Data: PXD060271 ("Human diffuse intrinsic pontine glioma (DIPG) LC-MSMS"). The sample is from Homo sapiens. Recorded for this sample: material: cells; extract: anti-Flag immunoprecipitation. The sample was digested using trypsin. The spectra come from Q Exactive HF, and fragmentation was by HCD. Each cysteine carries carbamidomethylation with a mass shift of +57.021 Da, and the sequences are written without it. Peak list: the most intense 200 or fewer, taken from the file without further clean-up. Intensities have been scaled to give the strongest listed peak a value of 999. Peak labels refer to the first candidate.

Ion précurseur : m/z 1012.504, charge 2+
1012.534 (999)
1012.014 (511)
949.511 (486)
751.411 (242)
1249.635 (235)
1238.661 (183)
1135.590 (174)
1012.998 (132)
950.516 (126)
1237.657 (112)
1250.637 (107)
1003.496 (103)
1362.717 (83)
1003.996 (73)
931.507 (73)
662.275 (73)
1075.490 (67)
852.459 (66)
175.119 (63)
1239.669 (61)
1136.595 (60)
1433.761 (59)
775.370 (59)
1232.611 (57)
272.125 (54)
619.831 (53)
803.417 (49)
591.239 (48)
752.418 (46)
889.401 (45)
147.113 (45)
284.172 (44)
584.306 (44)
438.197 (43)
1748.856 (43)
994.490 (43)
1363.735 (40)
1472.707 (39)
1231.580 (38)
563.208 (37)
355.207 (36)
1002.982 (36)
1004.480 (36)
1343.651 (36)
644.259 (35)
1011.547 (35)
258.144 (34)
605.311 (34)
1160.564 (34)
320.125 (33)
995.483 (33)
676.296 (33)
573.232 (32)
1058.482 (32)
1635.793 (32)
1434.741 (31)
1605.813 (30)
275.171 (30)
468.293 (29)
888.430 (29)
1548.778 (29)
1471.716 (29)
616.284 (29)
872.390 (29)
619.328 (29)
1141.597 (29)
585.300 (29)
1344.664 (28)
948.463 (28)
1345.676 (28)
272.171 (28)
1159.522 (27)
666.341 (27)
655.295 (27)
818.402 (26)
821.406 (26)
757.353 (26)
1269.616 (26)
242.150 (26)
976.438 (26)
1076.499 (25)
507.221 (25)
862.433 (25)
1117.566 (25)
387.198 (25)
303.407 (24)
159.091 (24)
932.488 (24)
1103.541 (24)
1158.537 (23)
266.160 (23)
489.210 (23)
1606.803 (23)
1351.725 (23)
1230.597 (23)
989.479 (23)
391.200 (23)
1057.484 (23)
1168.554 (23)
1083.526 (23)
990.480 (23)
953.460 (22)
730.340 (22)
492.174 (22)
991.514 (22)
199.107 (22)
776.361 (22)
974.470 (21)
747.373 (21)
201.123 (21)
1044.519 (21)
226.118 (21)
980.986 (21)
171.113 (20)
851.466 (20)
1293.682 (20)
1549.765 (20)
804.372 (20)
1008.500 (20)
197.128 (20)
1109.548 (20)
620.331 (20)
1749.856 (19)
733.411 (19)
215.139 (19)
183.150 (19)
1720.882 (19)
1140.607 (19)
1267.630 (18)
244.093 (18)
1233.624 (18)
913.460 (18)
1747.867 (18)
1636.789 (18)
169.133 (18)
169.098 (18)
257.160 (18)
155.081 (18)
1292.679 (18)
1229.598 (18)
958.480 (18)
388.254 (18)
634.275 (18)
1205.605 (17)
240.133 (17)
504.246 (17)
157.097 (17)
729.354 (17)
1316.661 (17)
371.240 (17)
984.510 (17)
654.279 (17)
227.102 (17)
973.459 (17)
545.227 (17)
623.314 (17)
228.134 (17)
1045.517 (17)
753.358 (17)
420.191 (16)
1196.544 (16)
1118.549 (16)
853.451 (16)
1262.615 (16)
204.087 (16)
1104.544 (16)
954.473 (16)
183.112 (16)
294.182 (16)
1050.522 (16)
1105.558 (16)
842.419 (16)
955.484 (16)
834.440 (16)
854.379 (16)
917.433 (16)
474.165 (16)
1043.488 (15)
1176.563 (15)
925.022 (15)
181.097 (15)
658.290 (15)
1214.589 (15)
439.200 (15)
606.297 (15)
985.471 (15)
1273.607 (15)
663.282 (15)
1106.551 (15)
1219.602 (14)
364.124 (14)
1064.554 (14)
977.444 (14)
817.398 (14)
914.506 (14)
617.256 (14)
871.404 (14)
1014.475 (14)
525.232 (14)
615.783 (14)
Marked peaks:
m/z 147.11: y1
m/z 284.17: y2
m/z 355.21: y3
m/z 468.29: y4
m/z 751.41: y7
m/z 852.46: y8
m/z 949.51: y9
m/z 1135.59: y10
m/z 1249.64: y11
m/z 1362.72: y12
m/z 1433.76: y13
m/z 1548.78: y14
m/z 1605.81: y15
m/z 803.42: y15++
m/z 157.10: b2
m/z 272.13: b3
m/z 591.24: b6
m/z 662.28: b7
m/z 775.37: b8
m/z 889.40: b9
m/z 1075.49: b10
m/z 1273.61: b12
m/z 266.16: y2-H2O
m/z 733.41: y7-H2O
m/z 834.44: y8-H2O
m/z 931.51: y9-H2O
m/z 932.49: y9-NH3
m/z 1117.57: y10-H2O
m/z 1118.55: y10-NH3
m/z 1232.61: y11-NH3
m/z 573.23: b6-H2O
m/z 644.26: b7-H2O
m/z 757.35: b8-H2O
m/z 871.40: b9-H2O
m/z 872.39: b9-NH3
m/z 1057.48: b10-H2O
m/z 747.37: a8
m/z 1003.50: parent-H2O++
m/z 155.08: int PG
m/z 171.11: int PT-CO
m/z 181.10: int PT-H2O
m/z 199.11: int PT
m/z 228.13: int IN
m/z 244.09: int GDA
m/z 320.13: int GDF
m/z 159.09: immonium W
m/z 663.28: b7 isotope
m/z 752.42: y7 isotope
m/z 950.52: y9 isotope
m/z 1004.00: parent-H2O++ isotope
m/z 1076.50: b10 isotope
m/z 1136.60: y10 isotope
m/z 1233.62: y11-NH3 isotope
m/z 1250.64: y11 isotope
m/z 1606.80: y15 isotope
Assignment: VGDFGDAINWPTPGEIAHK
Confidence: 0.99
Theoretical neutral mass: 2022.9799 Da | Share of listed intensity explained: 38% | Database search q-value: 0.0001 | Protein match: La-related protein 1 (LARP1, Q6PKG0) | Location: 167-185 | Species: Homo sapiens | Neutral mass: 2022.993 Da